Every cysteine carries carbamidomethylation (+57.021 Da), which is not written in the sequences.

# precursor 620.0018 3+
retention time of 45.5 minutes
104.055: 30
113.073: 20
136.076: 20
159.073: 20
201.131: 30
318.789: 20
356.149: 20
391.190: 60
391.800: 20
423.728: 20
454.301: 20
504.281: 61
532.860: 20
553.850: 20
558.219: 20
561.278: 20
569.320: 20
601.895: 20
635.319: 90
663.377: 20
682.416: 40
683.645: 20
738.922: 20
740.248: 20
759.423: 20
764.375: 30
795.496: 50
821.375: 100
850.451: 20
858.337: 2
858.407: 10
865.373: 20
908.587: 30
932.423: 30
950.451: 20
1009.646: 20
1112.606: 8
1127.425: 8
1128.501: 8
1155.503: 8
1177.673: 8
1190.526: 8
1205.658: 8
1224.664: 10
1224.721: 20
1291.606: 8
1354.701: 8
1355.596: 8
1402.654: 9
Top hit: VLQILDLLEGEMISER [probable, 90%] or VLQILDLLEGEMLSER [outside chance, 10%]
The sequence fits with Ile and with Leu.
PTMs: none
Elemental formula: C81H140N20O27S
Precursor error: -4.4 ppm
Bonds covered: 10 of 15
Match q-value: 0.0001
Assigned peaks, assuming the first: 821.375 y7; 635.319 y5; 504.281 y4; 391.190 y3; 795.496 b7; 682.416 b6; 104.055 imm M; 764.375 y6; 908.587 b8; 932.423 y8-H2O; 454.301 b4; 1205.658 b11-H2O; 1291.606 y11

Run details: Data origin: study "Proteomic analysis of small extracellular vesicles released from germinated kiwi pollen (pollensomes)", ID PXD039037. This sample is of Actinidia chinensis origin. Recorded for this sample: material: extracellular vesicles from pollen; treatment: germinated pollen; medium: germination medium (10% sucrose, boric acid, calcium nitrate). The protease used was trypsin. Note that the instrument was TripleTOF 6600.